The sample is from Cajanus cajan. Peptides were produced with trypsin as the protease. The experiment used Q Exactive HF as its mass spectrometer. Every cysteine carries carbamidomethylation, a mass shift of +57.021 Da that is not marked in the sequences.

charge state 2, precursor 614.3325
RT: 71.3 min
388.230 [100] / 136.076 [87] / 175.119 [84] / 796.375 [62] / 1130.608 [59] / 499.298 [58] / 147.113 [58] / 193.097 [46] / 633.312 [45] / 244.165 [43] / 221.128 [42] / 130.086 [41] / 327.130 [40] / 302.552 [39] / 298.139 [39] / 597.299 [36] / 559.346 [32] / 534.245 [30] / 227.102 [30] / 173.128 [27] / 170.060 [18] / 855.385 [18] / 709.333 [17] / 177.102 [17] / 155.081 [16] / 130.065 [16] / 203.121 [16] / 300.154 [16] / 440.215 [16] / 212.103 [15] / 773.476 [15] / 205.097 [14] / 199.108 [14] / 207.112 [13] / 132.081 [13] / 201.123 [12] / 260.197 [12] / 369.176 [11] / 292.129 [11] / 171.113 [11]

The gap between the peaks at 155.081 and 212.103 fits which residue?
The step is 57.022; glycine (G) has residue mass 57.021 and matches it.

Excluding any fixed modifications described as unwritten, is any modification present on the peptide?
No reportable modification.

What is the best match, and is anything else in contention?
1) PGGDQTLGELLK 99%

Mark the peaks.
y11 (1130.608); y1 (147.113); y1-NH3 (130.086); b4 (327.130); y5 (559.346); b9 (855.385); b2 (155.081); int. LGE (300.154); b3 (212.103); y7 (773.476); y2 (260.197)

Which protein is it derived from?
Phospholipase D (KK1_000207, A0A151SH51), residues 247 to 258 (not unique: other genes encoding it, 1).